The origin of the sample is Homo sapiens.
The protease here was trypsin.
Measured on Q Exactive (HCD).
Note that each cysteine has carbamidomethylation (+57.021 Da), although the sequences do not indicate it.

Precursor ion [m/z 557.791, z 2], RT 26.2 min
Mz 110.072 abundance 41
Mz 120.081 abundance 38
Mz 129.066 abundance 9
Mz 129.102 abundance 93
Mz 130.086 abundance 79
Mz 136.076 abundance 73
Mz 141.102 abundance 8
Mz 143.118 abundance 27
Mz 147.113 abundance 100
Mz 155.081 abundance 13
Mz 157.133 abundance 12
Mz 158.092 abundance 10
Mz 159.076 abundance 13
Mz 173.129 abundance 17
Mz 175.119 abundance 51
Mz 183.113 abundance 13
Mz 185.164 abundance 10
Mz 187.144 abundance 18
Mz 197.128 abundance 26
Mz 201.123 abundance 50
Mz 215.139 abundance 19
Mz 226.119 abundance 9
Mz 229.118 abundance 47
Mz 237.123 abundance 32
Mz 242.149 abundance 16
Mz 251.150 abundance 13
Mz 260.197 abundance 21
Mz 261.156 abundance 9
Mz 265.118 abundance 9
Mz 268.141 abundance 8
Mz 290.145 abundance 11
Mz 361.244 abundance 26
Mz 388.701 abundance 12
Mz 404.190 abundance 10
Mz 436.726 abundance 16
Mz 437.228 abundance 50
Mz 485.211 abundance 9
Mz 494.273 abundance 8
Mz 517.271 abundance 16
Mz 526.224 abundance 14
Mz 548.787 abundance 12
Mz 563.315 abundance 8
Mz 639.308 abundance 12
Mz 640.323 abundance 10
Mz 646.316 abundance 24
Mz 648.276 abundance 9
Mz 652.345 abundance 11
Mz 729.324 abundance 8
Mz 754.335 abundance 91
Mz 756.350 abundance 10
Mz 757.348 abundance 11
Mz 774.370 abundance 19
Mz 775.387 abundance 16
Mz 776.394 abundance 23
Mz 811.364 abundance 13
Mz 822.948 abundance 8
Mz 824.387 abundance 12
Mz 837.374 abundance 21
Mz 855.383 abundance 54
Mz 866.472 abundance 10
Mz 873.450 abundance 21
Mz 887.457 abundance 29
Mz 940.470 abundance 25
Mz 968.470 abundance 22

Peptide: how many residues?
9 residues.

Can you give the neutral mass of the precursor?
Applying (m/z − 1.00728) × 2 yields 1113.567 Da.

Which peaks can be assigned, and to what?
y1-H2O 129.102, y1-NH3 130.086, y1 147.113, y2 260.197, b2 268.141, y3 361.244, b4 526.224, precursor-H2O^2 548.787, b5 639.308, b6 754.335, b7-H2O 837.374, b7 855.383, a8 940.470, b8 968.470

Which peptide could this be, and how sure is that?
[-17.0265]-QREEIDTLK, almost certain

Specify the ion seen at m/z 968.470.
m/z 968.470 is b8: the first 8 residues (QREEIDTL), charge 1+.